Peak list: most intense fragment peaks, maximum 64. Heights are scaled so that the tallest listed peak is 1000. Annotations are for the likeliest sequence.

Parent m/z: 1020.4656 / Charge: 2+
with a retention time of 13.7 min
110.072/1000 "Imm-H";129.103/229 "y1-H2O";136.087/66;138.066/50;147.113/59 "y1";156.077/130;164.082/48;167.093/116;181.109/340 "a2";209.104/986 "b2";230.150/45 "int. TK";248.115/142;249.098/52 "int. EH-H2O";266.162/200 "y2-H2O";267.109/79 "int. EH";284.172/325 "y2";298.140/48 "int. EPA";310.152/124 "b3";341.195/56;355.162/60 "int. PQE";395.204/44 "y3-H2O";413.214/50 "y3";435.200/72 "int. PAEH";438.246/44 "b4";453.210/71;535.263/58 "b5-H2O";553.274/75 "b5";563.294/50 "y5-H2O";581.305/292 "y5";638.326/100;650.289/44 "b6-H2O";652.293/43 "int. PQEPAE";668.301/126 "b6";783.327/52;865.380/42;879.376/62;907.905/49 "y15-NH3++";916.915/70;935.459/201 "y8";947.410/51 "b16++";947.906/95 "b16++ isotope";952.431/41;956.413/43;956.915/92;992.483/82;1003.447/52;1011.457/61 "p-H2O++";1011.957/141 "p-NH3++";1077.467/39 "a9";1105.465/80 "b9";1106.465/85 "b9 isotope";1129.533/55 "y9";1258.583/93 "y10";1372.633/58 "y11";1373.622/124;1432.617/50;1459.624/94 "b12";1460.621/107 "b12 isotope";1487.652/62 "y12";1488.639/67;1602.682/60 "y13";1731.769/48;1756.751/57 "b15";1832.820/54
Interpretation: HATKDDNEH(cam)PQEPAEHK, 85%
Chemical formula: C84H126N28O32 | Theoretical neutral mass: 2038.9093 Da | Mass error: +3.6 ppm | Share of listed intensity explained: 78% | Bonds covered: 12 of 16 | Order not fixed by the main ion series: H1-A2, P10-E12, P13-A14

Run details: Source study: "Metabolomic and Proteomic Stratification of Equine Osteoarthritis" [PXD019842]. This sample is of Equus caballus origin. Recorded for this sample: material: synovial fluid; extract: native (no depletion). Enzyme: trypsin. Instrument | Q Exactive.